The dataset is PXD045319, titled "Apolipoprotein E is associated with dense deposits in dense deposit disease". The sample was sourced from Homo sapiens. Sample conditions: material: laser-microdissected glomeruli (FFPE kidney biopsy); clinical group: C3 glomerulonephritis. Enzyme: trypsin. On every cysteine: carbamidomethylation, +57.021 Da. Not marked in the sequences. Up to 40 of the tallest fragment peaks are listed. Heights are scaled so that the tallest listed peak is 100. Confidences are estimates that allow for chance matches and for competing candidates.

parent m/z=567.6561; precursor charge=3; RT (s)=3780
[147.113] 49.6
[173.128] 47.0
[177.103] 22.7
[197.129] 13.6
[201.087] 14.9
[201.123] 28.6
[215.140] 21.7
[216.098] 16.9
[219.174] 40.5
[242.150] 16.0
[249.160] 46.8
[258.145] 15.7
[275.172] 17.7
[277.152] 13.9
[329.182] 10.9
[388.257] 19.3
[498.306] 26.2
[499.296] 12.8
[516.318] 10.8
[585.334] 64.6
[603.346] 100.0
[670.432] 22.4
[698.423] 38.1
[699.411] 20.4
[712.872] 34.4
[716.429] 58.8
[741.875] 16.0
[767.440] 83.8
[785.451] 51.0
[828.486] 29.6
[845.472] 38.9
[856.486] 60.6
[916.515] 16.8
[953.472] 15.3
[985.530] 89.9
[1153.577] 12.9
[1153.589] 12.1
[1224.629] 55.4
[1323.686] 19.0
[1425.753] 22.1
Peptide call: IRIDSLSAQ(+0.98)LSQLQK (firm, 99%)
Modifications: deamidation on Q9
Elemental formula: C73H129N21O25
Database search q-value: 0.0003
Taxon: Homo sapiens
Observed mass: 1699.946 Da
Order taken from the database: I1-D4
Ions assigned:
| m/z | ion |
|---|---|
| 147.113 | y1 |
| 275.172 | y2 |
| 388.257 | y3 |
| 516.318 | y4 |
| 603.346 | y5 |
| 716.429 | y6 |
| 845.472 | y7 |
| 916.515 | y8 |
| 498.306 | b4 |
| 585.334 | b5 |
| 698.423 | b6 |
| 785.451 | b7 |
| 856.486 | b8 |
| 985.530 | b9 |
| 258.145 | y2-NH3 |
| 499.296 | y4-NH3 |
| 699.411 | y6-NH3 |
| 767.440 | b7-H2O |
| 173.128 | int SL-CO |
| 201.087 | int AQ(+0.98) |
| 201.123 | int SL |
| 216.098 | int SQ |
| 242.150 | int QL |
| 329.182 | int LSQ |